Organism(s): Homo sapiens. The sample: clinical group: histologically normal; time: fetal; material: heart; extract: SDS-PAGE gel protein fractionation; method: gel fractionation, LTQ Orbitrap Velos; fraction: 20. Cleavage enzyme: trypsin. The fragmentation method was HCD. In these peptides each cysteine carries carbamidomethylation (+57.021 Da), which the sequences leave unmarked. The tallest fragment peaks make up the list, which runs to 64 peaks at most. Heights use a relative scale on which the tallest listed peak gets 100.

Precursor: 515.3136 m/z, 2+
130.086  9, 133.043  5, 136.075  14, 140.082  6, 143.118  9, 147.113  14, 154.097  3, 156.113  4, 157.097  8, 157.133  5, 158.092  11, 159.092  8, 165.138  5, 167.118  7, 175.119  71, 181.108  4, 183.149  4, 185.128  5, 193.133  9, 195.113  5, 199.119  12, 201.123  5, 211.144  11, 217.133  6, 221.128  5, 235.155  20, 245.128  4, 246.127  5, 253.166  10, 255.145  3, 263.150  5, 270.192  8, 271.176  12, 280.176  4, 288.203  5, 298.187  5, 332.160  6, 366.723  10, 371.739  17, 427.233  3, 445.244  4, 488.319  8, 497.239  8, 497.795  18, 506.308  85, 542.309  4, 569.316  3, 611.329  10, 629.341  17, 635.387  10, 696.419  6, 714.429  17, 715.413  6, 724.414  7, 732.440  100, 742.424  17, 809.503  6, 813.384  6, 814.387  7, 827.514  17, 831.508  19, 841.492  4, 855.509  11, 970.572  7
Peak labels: 175.119 [y1 +R], 288.203 [y2 +L], 488.319 [y4 +SL], 635.387 [y5 +F], 732.440 [y6 +P], 366.723 [y6(2+)], 831.508 [y7 +V], 199.119 [b1 +[+42.0106]-R], 298.187 [b2 +V], 542.309 [b4 +PF], 629.341 [b5 +S], 742.424 [b6 +L], 855.509 [b7 +L], 158.092 [y1-NH3], 271.176 [y2-NH3], 714.429 [y6-H2O], 715.413 [y6-NH3], 280.176 [b2-H2O], 611.329 [b5-H2O], 724.414 [b6-H2O], 270.192 [a2], 827.514 [a7], 506.308 [precursor-H2O(2+)], 201.123 [internal SL], 217.133 [internal PF-CO], 245.128 [internal PF], 332.160 [internal PFS], 445.244 [internal PFSL]
Peptide call: [+42.0106]-RVPFSLLR
Assignment confidence: 99%
Monoisotopic mass: 1028.6131 Da | Mass error: -0.4 ppm | Matched intensity: 65% | Bonds covered: 7 of 7 | Order not fixed by the main ion series: none